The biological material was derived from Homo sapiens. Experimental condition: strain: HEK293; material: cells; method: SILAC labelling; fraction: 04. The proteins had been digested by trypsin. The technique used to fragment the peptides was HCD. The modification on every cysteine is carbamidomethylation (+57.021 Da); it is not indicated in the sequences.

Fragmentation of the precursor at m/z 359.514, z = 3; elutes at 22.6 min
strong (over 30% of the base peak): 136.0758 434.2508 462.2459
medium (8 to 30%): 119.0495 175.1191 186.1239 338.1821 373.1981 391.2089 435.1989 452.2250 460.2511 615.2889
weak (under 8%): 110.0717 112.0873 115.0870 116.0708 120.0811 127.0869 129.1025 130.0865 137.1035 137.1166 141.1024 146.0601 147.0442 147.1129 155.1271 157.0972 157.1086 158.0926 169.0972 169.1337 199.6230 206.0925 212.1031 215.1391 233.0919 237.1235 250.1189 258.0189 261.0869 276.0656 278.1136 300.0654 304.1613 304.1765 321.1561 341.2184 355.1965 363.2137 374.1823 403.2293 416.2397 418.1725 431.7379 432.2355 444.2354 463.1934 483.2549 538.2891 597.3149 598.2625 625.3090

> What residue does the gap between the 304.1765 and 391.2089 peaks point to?
The spacing of 87.0324 matches serine (S), whose residue mass is 87.0320.

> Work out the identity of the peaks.
R-NH3 immonium at 112.0873 | F immonium at 120.0811 | Y immonium at 136.0758 | y1-H2O at 157.1086 | y1-NH3 at 158.0926 | y1 at 175.1191 | internal YN-CO at 250.1189 | internal YN at 278.1136 | b2 at 304.1765 | y2-NH3 at 321.1561 | y2 at 338.1821 | a3 at 363.2137 | b3-H2O at 373.1981 | b3-NH3 at 374.1823 | b3 at 391.2089 | a4 at 434.2508 | y3-NH3 at 435.1989 | b4-H2O at 444.2354 | y3 at 452.2250 | b4 at 462.2459 | a5 at 597.3149 | y4-NH3 at 598.2625 | y4 at 615.2889 | b5 at 625.3090

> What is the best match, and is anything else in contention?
{"RFSAYNYR": 0.99}

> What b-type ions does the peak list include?
b2, b3, b4 and b5.